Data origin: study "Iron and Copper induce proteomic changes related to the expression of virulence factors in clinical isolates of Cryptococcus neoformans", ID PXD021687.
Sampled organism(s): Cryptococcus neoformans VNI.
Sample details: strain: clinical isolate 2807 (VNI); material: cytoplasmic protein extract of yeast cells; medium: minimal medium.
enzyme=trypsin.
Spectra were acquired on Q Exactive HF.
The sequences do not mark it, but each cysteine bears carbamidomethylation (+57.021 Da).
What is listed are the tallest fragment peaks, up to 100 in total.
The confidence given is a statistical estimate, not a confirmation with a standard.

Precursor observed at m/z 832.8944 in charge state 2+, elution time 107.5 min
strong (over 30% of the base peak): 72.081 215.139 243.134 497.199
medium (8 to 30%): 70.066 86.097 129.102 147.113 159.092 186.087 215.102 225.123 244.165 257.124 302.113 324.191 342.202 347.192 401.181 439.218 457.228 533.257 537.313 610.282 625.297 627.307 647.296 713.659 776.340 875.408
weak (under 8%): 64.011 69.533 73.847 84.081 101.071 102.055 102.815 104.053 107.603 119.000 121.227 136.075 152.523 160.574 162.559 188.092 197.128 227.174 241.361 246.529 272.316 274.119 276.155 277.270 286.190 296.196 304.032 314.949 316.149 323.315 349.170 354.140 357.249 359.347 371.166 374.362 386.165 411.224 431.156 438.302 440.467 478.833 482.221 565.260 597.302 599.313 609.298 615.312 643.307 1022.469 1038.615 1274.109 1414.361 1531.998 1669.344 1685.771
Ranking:
* ELVDWFVENGEAEK	secure
Modified residues: none
Molecular formula: C75H109N17O26
Monoisotopic mass: 1663.7730 Da
Intensity explained: 59%
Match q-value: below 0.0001
Observed mass: 1663.774 Da
Stretches of unproven order: E1-L2, G10-E11
Peak annotations: 243.134 b2 | 215.139 a2 | 72.081 immonium V | 86.097 immonium L/I | 159.092 immonium W | 439.218 b4-H2O | 147.113 y1 | 457.228 b4 | 647.296 y6 | 342.202 b3 | 776.340 y7 | 324.191 b3-H2O | 225.123 b2-H2O | 875.408 y8 | 625.297 b5-H2O | 302.113 int(DW) | 347.192 y3 | 215.102 int(VD) | 129.102 y1-H2O | 533.257 y5 | 401.181 int(VDW) | 276.155 y2 | 615.312 a5 | 643.307 b5 | 274.119 int(DW-CO) | 1022.469 y9 | 84.081 immonium K-NH3 | 102.055 a1